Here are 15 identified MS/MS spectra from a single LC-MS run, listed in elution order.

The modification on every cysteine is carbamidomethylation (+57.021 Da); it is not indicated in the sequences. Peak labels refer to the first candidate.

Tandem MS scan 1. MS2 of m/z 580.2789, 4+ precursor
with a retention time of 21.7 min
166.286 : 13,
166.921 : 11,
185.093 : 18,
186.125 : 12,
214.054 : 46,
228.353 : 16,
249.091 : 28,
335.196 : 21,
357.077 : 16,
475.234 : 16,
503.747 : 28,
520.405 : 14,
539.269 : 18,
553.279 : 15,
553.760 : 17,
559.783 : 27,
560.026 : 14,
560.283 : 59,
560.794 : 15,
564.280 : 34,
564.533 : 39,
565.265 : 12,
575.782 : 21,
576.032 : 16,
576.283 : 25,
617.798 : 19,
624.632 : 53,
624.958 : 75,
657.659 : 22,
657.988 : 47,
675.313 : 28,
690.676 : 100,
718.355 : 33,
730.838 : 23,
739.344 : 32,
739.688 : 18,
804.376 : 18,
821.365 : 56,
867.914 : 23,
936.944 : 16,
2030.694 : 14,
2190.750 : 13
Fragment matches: 185.093 is b2-CH4SO, 186.125 is internal GK, 249.091 is b2, 335.196 is y3, 475.234 is y9 2+, 503.747 is y10 2+, 560.283 is y11 2+, 564.280 is p-CH4SO 4+, 564.533 is p-CH4SO 4+ iso1, 575.782 is p-H2O 4+, 576.032 is p-H2O 4+ iso1, 576.283 is p-H2O 4+ iso2, 617.798 is y12 2+, 624.632 is y17 3+, 657.659 is y18 3+, 657.988 is y18 3+ iso1, 675.313 is y13 2+, 690.676 is y19 3+, 730.838 is y14-NH3 2+, 739.344 is y14 2+, 739.688 is y20 3+, 821.365 is y8, 867.914 is y16 2+
Leading candidate: TM[Oxidation]VVHEKQDDLGKGGNEESTK (very strong, 99%)
Chemical formula: C94H156N28O38S
Calculated monoisotopic mass: 2317.0856 Da
Intensity explained: 64%
Bonds covered: 13 of 20
From protein: Superoxide dismutase [Cu-Zn] (Sod1, P08228)
Order not shown by the fragments: E6-K7, G14-E18, S19-K21

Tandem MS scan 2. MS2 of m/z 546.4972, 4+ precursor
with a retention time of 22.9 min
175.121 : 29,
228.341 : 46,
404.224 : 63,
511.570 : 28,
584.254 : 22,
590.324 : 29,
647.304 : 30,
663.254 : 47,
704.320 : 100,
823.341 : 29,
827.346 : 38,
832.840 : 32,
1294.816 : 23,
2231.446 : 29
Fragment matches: 175.121 is y1, 404.224 is y3, 590.324 is y5, 647.304 is y11 2+, 663.254 is b6, 704.320 is y12 2+
Leading candidate: GRSCDSLNNRCEGSSVQTR (strong, 90%)
Chemical formula: C81H139N33O34S2
Calculated monoisotopic mass: 2181.9604 Da
Intensity explained: 55%
Bonds covered: 6 of 18
From protein: Thrombospondin-1 (Thbs1, P35441)
Order not shown by the fragments: G1-S6, N9-S14, S15-V16, Q17-T18

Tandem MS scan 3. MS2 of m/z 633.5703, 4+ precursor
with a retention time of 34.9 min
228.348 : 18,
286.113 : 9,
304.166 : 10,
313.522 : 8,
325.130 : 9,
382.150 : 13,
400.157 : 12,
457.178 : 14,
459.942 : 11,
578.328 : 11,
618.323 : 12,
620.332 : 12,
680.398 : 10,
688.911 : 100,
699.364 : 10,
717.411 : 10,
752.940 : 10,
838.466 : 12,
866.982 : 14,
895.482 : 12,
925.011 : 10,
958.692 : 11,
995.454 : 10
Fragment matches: 286.113 is b5, 325.130 is b6-H2O, 382.150 is b7-H2O, 400.157 is b7, 457.178 is b8, 578.328 is y18 3+, 618.323 is y6, 680.398 is y13-NH3 2+, 688.911 is y13 2+, 717.411 is y7, 752.940 is y14 2+, 838.466 is y17 2+, 866.982 is y18 2+, 895.482 is y19 2+
Leading candidate: GGGGGGGGGGGGGGGGGGQPLRPPVVGSNKGR (strong, 90%)
Chemical formula: C101H167N41O36
Calculated monoisotopic mass: 2530.2497 Da
Intensity explained: 71%
Bonds covered: 10 of 31
From protein: Actin nucleation-promoting factor WAS (Was, P70315)
Order not shown by the fragments: P20-V25, G27-R32

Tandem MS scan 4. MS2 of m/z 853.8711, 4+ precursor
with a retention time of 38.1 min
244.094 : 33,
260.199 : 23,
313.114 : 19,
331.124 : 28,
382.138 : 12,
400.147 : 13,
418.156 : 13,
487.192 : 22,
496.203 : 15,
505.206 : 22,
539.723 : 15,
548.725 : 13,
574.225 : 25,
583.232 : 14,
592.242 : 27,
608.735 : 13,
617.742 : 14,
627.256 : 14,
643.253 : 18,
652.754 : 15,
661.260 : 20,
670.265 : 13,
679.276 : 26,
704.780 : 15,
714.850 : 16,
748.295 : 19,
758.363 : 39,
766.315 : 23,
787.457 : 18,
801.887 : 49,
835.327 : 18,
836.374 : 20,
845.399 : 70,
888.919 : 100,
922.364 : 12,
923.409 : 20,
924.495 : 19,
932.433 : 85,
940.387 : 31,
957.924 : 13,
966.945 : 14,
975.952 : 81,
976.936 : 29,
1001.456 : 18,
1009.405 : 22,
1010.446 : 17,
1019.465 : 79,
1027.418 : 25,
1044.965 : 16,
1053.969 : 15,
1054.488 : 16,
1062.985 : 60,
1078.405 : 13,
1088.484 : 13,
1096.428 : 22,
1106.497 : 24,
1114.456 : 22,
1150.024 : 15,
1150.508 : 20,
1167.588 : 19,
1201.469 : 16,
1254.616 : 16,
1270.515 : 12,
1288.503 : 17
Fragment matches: 244.094 is internal GAD, 260.199 is y2, 331.124 is internal SGAD, 505.206 is b11-H2O 2+, 548.725 is b12-H2O 2+, 592.242 is b13-H2O 2+, 679.276 is b7, 714.850 is y14 2+, 758.363 is y15 2+, 766.315 is b8, 787.457 is y7, 801.887 is y16 2+, 835.327 is b9-H2O, 845.399 is y17 2+, 888.919 is y18 2+, 922.364 is b10-H2O, 923.409 is y19-H2O 2+, 932.433 is y19 2+, 940.387 is b10, 966.945 is y20-H2O 2+, 975.952 is y20 2+, 1009.405 is b11-H2O, 1010.446 is y21-H2O 2+, 1019.465 is y21 2+, 1027.418 is b11, 1053.969 is y22-H2O 2+, 1062.985 is y22 2+, 1096.428 is b12-H2O, 1106.497 is y23 2+, 1114.456 is b12, 1150.024 is y24 2+, 1167.588 is y11, 1201.469 is b13, 1254.616 is y12, 1270.515 is b14-H2O, 1288.503 is b14
Leading candidate: DKSSSSSSSSSSSSSSSSSSSSSSSGADHGELEVLK (very strong, 99%)
Chemical formula: C129H214N40O68
Calculated monoisotopic mass: 3411.4517 Da
Intensity explained: 71%
Bonds covered: 19 of 35
From protein: Transmembrane protein 40 (Tmem40, E9Q6I9)
Order not shown by the fragments: D1-S7, G26-H29, G30-V34, L35-K36

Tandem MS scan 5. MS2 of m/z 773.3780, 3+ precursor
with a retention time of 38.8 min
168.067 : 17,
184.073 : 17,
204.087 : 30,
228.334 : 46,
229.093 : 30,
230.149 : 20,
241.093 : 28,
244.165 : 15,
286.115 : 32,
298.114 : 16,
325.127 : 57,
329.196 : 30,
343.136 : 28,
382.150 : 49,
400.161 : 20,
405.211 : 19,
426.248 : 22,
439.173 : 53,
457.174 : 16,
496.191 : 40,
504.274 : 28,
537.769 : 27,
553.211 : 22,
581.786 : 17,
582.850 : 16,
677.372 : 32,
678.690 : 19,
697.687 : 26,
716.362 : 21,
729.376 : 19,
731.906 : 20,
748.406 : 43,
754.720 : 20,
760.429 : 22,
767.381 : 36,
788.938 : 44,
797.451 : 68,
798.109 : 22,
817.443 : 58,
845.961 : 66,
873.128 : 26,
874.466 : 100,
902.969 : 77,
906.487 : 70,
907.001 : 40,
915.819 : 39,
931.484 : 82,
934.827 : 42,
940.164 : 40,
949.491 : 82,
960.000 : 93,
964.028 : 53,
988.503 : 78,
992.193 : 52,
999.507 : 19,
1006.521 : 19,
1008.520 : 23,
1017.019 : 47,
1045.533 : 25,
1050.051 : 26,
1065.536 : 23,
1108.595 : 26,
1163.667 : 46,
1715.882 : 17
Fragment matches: 229.093 is b4, 286.115 is b5, 325.127 is b6-H2O, 343.136 is b6, 382.150 is b7-H2O, 400.161 is b7, 405.211 is y4, 439.173 is b8-H2O, 457.174 is b8, 496.191 is b9-H2O, 504.274 is y5, 553.211 is b10-H2O, 716.362 is y27 3+, 731.906 is y15 2+, 760.429 is y16 2+, 767.381 is p-H2O 3+, 788.938 is y17 2+, 797.451 is y8, 817.443 is y18 2+, 845.961 is y19 2+, 874.466 is y20 2+, 902.969 is y21 2+, 931.484 is y22 2+, 960.000 is y23 2+, 988.503 is y24 2+, 1008.520 is y25-NH3 2+, 1017.019 is y25 2+, 1045.533 is y26 2+, 1065.536 is y27-NH3 2+, 1163.667 is y11
Leading candidate: GGGGGGGGGGGGGGGGGGQPLRPPVVGSNK (strong, 90%)
Chemical formula: C93H152N36O34
Calculated monoisotopic mass: 2317.1272 Da
Intensity explained: 56%
Bonds covered: 17 of 29
From protein: Actin nucleation-promoting factor WAS (Was, P70315)
Order not shown by the fragments: G16-Q19, P20-R22, P23-V25, G27-K30

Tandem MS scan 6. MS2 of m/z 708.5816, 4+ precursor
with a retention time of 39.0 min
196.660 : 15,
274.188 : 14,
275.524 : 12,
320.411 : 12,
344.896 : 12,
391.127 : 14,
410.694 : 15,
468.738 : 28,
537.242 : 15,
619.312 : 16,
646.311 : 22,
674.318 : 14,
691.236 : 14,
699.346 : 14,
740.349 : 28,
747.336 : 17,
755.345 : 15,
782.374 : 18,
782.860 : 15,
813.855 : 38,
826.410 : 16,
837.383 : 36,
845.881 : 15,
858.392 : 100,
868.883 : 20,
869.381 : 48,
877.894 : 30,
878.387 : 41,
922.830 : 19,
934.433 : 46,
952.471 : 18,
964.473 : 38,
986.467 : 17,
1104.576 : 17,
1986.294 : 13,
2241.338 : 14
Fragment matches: 274.188 is y2, 391.127 is internal QM[Oxidation]D, 646.311 is y5, 674.318 is y11-NH3 2+, 740.349 is y12 2+, 813.855 is y13 2+, 858.392 is y7, 868.883 is y14-H2O 2+, 869.381 is y14-NH3 2+, 877.894 is y14 2+, 934.433 is y15 2+, 964.473 is b8
Leading candidate: KKNGNYCVLQM[Oxidation]DQSYKPDENEVR (strong, 90%)
Chemical formula: C118H187N35O42S2
Calculated monoisotopic mass: 2830.3014 Da
Intensity explained: 49%
Bonds covered: 7 of 22
From protein: Bifunctional purine biosynthesis protein ATIC (Atic, Q9CWJ9)
Order not shown by the fragments: K1-V8, D12-K16, P17-D18, E19-E21, V22-R23

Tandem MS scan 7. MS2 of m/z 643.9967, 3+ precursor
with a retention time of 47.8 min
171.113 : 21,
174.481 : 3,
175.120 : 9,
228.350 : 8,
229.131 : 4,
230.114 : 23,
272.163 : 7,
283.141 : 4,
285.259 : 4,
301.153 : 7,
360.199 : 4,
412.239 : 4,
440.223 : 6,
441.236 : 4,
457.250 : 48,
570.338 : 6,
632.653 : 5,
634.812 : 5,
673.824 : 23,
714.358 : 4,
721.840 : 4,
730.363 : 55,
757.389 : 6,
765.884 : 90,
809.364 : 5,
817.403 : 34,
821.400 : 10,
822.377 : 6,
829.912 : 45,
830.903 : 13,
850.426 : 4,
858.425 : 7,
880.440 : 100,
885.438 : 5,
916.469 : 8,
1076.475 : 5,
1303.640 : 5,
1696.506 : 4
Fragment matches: 171.113 is b2, 175.120 is y1, 229.131 is y4 2+, 230.114 is internal TQ, 272.163 is b3, 283.141 is internal PGQ, 301.153 is internal TQA, 360.199 is y3, 440.223 is y4-NH3, 457.250 is y4, 570.338 is y5, 673.824 is y11 2+, 721.840 is y12-NH3 2+, 730.363 is y6, 765.884 is y13 2+, 817.403 is y7, 821.400 is y14-NH3 2+, 829.912 is y14 2+, 880.440 is y15 2+, 916.469 is y8
Leading candidate: AVTQALNRCVSCLPGQR (very strong, 99%)
Chemical formula: C78H136N28O25S2
Calculated monoisotopic mass: 1928.9673 Da
Intensity explained: 84%
Bonds covered: 11 of 16
From protein: Talin-1 (Tln1, P26039)
Order not shown by the fragments: A1-V2, A5-L6, N7-C9, G15-Q16

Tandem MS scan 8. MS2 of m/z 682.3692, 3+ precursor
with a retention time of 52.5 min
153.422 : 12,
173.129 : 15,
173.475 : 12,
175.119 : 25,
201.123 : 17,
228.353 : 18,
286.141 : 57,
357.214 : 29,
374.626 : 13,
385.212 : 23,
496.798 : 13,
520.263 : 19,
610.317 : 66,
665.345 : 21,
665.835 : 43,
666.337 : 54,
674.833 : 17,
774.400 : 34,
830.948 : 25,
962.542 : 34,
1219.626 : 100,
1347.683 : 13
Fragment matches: 173.129 is internal IS-CO, 175.119 is y1, 201.123 is internal IS, 286.141 is b3, 357.214 is a4, 385.212 is b4, 610.317 is y10 2+, 665.345 is y11-H2O 2+, 665.835 is y11-NH3 2+, 666.337 is y11-NH3 2+ iso1, 774.400 is y13 2+, 830.948 is y14 2+, 962.542 is y8, 1219.626 is y10, 1347.683 is y11
Leading candidate: LGDVISIQPCPDVKYGKR (strong, 90%)
Chemical formula: C90H149N25O27S
Calculated monoisotopic mass: 2044.0775 Da
Intensity explained: 84%
Bonds covered: 7 of 17
From protein: Transitional endoplasmic reticulum ATPase (Vcp, Q01853)
Order not shown by the fragments: L1-D3, S6-I7, P9-C10, P11-K17

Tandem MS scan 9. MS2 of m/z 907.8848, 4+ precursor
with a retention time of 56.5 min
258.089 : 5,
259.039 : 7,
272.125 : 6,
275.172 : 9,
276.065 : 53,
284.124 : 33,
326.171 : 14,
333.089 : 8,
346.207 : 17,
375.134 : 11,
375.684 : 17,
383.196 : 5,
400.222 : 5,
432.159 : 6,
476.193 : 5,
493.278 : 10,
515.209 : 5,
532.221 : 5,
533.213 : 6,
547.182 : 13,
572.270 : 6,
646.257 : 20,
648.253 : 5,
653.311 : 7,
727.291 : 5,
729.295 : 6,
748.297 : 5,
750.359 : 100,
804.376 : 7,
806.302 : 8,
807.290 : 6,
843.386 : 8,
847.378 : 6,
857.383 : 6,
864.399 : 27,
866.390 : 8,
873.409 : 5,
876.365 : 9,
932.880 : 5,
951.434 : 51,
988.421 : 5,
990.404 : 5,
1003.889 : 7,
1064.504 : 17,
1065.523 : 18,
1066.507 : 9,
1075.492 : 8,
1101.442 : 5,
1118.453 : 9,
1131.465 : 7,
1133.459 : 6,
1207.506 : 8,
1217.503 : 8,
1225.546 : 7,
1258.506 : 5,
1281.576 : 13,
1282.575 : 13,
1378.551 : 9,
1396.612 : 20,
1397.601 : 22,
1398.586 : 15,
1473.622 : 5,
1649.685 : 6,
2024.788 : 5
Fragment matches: 258.089 is internal CP, 272.125 is internal VGD, 275.172 is y3, 276.065 is b2, 326.171 is internal PID, 333.089 is internal DGC, 346.207 is y4, 375.134 is b3, 375.684 is y7 2+, 383.196 is internal PIDG, 432.159 is b4, 476.193 is internal PCFA, 493.278 is y5, 532.221 is internal KQDC, 547.182 is b5, 646.257 is b6, 653.311 is y6, 729.295 is b7-H2O, 750.359 is y7, 847.378 is y8-NH3, 864.399 is y8, 932.880 is y17-NH3 2+, 951.434 is y9, 1064.504 is y10, 1118.453 is b10, 1207.506 is y11-NH3, 1217.503 is b11, 1281.576 is y12, 1282.575 is y12 iso1, 1396.612 is y13
Leading candidate: DCVGDVTENQVCNKQDCPIDGCLSNPCFAGAK (very strong, 99%)
Chemical formula: C145H230N44O55S5
Calculated monoisotopic mass: 3627.5157 Da
Intensity explained: 64%
Bonds covered: 17 of 31
From protein: Thrombospondin-1 (Thbs1, P35441)
Order not shown by the fragments: D1-C2, T7-Q10, C12-I19, G21-C22, G30-K32

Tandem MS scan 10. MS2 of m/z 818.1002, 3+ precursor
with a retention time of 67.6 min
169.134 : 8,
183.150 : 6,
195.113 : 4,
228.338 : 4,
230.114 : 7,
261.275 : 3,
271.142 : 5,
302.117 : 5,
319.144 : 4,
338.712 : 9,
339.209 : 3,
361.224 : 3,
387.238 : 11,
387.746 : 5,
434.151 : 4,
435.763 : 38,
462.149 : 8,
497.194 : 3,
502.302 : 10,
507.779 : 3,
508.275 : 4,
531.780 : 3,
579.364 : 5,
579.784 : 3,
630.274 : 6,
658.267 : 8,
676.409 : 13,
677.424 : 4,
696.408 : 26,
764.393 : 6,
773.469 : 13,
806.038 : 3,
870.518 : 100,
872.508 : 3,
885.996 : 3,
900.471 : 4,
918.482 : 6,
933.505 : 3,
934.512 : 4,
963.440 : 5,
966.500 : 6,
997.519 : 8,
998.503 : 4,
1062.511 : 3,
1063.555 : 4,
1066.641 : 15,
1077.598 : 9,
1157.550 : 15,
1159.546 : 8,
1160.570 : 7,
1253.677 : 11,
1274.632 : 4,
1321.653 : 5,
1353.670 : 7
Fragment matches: 195.113 is internal PP, 230.114 is b2, 302.117 is internal PGM[Oxidation], 338.712 is y6 2+, 387.238 is y7 2+, 435.763 is y8 2+, 462.149 is internal PGM[Oxidation]C, 502.302 is internal PPPPL, 579.364 is y5, 658.267 is internal PGM[Oxidation]CPV, 676.409 is y6, 764.393 is y14 2+, 773.469 is y7, 870.518 is y8, 934.512 is y18-CH4SO 2+, 966.500 is y18 2+, 1063.555 is y20 2+, 1066.641 is y10
Leading candidate: TQPPPPPPLPGM[Oxidation]CPVPPPPPLPR (strong, 90%)
Chemical formula: C114H178N28O28S2
Calculated monoisotopic mass: 2451.2807 Da
Intensity explained: 56%
Bonds covered: 9 of 22
From protein: Inverted formin-2 (Inf2, E9QLA5)
Order not shown by the fragments: T1-Q2, P6-L9, P10-C13, P14-V15, P19-R23

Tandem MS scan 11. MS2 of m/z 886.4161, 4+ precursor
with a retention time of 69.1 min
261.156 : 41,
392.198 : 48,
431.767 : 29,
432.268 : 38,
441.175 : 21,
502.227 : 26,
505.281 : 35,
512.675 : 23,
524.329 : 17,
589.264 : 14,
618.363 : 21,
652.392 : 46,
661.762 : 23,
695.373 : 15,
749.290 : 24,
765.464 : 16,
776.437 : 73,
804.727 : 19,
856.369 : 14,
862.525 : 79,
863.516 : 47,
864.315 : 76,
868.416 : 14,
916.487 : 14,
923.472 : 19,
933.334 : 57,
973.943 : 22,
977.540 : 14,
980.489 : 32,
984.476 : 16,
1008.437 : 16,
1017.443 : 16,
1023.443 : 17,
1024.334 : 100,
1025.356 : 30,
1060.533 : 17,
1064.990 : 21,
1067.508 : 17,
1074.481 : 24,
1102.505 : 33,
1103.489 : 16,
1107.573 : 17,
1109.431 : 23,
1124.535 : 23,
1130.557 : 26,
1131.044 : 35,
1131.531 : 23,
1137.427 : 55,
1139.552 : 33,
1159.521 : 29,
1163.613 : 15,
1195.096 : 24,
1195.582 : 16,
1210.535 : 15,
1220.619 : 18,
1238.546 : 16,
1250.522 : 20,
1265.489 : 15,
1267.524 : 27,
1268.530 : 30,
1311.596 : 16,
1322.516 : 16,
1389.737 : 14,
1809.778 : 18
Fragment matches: 261.156 is y2, 392.198 is y3, 502.227 is b4, 505.281 is y4, 512.675 is b8 2+, 589.264 is b5, 618.363 is y5, 661.762 is b11 2+, 749.290 is b6, 776.437 is y7, 864.315 is b7, 916.487 is y9-CH4SO, 923.472 is y8, 973.943 is b16 2+, 980.489 is y9, 1008.437 is b17-H2O 2+, 1017.443 is b17 2+, 1024.334 is b8, 1064.990 is b18-H2O 2+, 1067.508 is y10, 1102.505 is b19 2+, 1107.573 is y23-CH4SO 2+, 1109.431 is a9, 1124.535 is y11, 1130.557 is y23-H2O 2+, 1131.044 is y23-NH3 2+, 1137.427 is b9, 1139.552 is y23 2+, 1159.521 is b21 2+, 1195.096 is y24-NH3 2+, 1238.546 is b23 2+, 1265.489 is b10, 1322.516 is b11, 1809.778 is b15
Leading candidate: RESESCDCLQGFQIVHSLGGGTGSGM[Oxidation]GTLLMNK (strong, 90%)
Chemical formula: C144H236N44O52S4
Calculated monoisotopic mass: 3541.6058 Da
Intensity explained: 58%
Bonds covered: 22 of 32
From protein: Tubulin beta-1 chain (Tubb1, A2AQ07)
Order not shown by the fragments: R1-E4, F12-V15, L18-G19, G27-T28, N32-K33

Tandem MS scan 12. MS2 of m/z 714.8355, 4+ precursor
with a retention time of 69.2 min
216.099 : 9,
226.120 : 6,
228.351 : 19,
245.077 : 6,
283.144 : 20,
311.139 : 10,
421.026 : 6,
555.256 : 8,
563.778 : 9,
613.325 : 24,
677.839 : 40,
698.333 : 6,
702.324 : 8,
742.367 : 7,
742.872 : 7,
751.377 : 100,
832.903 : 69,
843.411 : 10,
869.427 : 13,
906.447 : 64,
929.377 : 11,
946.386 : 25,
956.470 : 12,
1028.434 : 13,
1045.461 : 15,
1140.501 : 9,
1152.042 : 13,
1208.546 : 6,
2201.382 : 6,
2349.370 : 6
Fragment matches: 216.099 is b2, 226.120 is internal PQ, 245.077 is internal DE, 283.144 is internal FY-CO, 311.139 is internal FY, 555.256 is b5, 563.778 is y9 2+, 613.325 is y10 2+, 677.839 is y11 2+, 702.324 is b6, 742.367 is y12-H2O 2+, 742.872 is y12-NH3 2+, 751.377 is y12 2+, 832.903 is y13 2+, 869.427 is y7, 906.447 is y14 2+, 929.377 is b8-NH3, 946.386 is b8, 1028.434 is b9-NH3, 1045.461 is b9
Leading candidate: TNNPQFDEVFYFEVTRPCSYSKK (very strong, 99%)
Chemical formula: C129H186N32O40S
Calculated monoisotopic mass: 2855.3225 Da
Intensity explained: 84%
Bonds covered: 11 of 22
From protein: Ras GTPase-activating protein 3 (Rasa3, Q60790)
Order not shown by the fragments: T1-N2, N3-Q5, D7-E8, T15-R16, P17-K23

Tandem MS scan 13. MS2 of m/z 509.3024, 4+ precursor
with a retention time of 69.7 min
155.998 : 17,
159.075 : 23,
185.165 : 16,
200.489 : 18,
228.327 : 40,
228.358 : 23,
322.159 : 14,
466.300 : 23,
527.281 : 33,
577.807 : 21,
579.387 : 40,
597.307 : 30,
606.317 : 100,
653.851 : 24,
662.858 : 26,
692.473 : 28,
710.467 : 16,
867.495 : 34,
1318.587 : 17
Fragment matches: 159.075 is internal GT, 466.300 is b4-H2O, 527.281 is y10 2+, 577.807 is y11 2+, 579.387 is b5-H2O, 597.307 is y12-H2O 2+, 606.317 is y12 2+, 653.851 is y13-H2O 2+, 662.858 is y13 2+, 692.473 is b6-H2O, 867.495 is y8
Leading candidate: ELKLLLLGTGESGKSTFIK (strong, 90%)
Chemical formula: C93H160N22O28
Calculated monoisotopic mass: 2033.1772 Da
Intensity explained: 70%
Bonds covered: 5 of 18
Order not shown by the fragments: E1-L6, G10-E11, S12-K19

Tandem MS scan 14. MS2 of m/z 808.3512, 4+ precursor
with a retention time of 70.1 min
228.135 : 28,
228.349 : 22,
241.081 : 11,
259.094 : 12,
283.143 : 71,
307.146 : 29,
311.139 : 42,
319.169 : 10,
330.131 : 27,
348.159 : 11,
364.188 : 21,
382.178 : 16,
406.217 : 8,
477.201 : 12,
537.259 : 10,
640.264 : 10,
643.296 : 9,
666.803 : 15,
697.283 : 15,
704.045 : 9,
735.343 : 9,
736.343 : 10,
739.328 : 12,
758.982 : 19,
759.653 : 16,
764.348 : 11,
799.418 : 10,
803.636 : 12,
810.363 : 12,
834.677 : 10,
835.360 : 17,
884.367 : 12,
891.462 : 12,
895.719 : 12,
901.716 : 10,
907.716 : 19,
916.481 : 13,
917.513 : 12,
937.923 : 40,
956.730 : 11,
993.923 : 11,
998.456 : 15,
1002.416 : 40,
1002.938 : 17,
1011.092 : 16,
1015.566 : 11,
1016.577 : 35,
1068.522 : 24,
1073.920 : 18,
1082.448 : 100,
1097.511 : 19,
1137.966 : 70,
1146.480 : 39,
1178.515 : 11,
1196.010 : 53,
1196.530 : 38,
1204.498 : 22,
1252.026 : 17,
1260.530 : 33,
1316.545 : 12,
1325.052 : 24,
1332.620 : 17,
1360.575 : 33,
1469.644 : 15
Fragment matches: 228.135 is internal VQ, 241.081 is internal EE-H2O, 259.094 is internal EE, 283.143 is internal YF-CO, 307.146 is y2, 311.139 is internal YF, 330.131 is internal AEE, 348.159 is internal FAE, 364.188 is b3, 382.178 is internal YFA, 406.217 is y3, 477.201 is internal FAEE, 537.259 is y4, 666.803 is y10 2+, 697.283 is y5, 735.343 is y11 2+, 810.363 is y6, 937.923 is y15 2+, 993.923 is y16-NH3 2+, 1002.416 is y16 2+, 1073.920 is y17-NH3 2+, 1082.448 is y17 2+, 1137.966 is y18-NH3 2+, 1146.480 is y18 2+, 1196.010 is y19 2+, 1204.498 is y9, 1252.026 is y20-NH3 2+, 1260.530 is y20 2+, 1316.545 is y21-NH3 2+, 1325.052 is y21 2+, 1332.620 is y10, 1360.575 is y22 2+, 1469.644 is y11
Leading candidate: TVYFAEEVQCEGNSFHKSCFLCMVCK (very strong, 99%)
Chemical formula: C139H208N36O43S5
Calculated monoisotopic mass: 3229.3800 Da
Intensity explained: 66%
Bonds covered: 17 of 25
From protein: Cysteine and glycine-rich protein 1 (Csrp1, P97315)
Order not shown by the fragments: T1-Y3, G12-F15, S18-F20, C25-K26

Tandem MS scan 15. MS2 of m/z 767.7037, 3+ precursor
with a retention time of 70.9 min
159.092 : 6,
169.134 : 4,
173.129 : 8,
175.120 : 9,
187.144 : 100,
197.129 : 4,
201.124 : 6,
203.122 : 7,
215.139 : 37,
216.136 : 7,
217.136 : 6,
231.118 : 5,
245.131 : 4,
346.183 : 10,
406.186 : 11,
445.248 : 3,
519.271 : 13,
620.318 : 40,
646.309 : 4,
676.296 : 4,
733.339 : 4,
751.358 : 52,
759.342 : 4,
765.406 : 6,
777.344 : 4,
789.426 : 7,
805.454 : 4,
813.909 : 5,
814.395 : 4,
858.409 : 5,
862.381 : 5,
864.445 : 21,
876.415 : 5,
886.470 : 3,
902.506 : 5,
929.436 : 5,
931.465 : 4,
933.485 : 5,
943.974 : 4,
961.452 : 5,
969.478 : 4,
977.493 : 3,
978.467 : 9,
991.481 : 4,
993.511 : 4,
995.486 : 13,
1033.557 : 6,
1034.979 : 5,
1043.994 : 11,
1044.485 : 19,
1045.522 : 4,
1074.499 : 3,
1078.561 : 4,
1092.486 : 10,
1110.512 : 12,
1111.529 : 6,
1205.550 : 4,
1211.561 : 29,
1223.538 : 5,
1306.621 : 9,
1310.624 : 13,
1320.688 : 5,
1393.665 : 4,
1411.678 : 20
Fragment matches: 173.129 is internal TV-CO, 175.120 is y1, 187.144 is a2, 197.129 is b2-H2O, 201.124 is internal TV, 203.122 is internal MV-CO, 215.139 is b2, 216.136 is internal SK, 217.136 is internal IM-CO, 231.118 is internal MV, 245.131 is internal IM, 346.183 is b3, 406.186 is y3, 445.248 is b4, 519.271 is y4, 620.318 is y5, 751.358 is y6, 813.909 is y14 2+, 864.445 is y7, 978.467 is y17 2+, 991.481 is b9, 995.486 is y8, 1034.979 is y18-H2O 2+, 1043.994 is y18 2+, 1110.512 is y9, 1211.561 is y10, 1306.621 is b12, 1310.624 is y11, 1393.665 is y12-H2O, 1411.678 is y12
Leading candidate: TIMVDDSKTVTDMLMTICAR (very strong, 99%)
Chemical formula: C94H165N25O33S4
Calculated monoisotopic mass: 2300.0884 Da
Intensity explained: 73%
Bonds covered: 15 of 19
From protein: Talin-1 (Tln1, P26039)
Order not shown by the fragments: T1-I2, S7-K8, C18-A19

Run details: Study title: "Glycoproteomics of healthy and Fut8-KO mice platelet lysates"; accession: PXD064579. The biological source of the sample is Mus musculus. The sample: material: platelet lysate; extract: HILIC glycopeptide enrichment of tryptic peptides. Digestion protease: trypsin. Instrument: Orbitrap Exploris 480, HCD.